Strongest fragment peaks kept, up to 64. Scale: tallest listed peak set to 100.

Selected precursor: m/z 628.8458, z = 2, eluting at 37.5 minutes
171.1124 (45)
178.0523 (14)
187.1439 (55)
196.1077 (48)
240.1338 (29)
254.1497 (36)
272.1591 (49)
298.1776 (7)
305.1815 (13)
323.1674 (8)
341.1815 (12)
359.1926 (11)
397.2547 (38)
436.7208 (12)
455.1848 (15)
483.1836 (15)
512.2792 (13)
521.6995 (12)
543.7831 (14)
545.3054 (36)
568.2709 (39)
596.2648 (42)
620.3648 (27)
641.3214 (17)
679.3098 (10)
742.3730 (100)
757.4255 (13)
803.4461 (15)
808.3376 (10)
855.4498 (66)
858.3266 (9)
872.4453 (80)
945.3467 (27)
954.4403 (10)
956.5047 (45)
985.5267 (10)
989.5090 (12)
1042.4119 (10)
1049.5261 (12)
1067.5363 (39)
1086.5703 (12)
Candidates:
1) AVTIN[Deamidated]HTTLASK, 0.99
Elemental formula: C54H93N15O19
Precursor mass error: -0.1 ppm
Intensity explained: 31%
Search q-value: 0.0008
Protein: LOW QUALITY PROTEIN: complement C3 (LOC106586139, A0A1S3PMF1)
Residues: 663-674
Organism: Salmo salar
Precursor neutral mass: 1255.677 Da
Order not shown by the fragments: A1-V2, T7-L9, S11-K12
Peaks accounted for: 171.1124 [b_2], 254.1497 [b_3-H2O], 272.1591 [b_3], 305.1815 [y_3], 436.7208 [y_8 2+], 455.1848 [internal N[Deamidated]HTT], 512.2792 [b_10 2+], 543.7831 [y_10 2+], 620.3648 [y_6], 757.4255 [y_7], 872.4453 [y_8], 985.5267 [y_9], 1086.5703 [y_10]

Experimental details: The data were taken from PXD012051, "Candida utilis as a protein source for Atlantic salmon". Sampled organism(s): Salmo salar. Recorded for this sample: material: blood plasma. The digestion used trypsin. Data acquired on Q Exactive.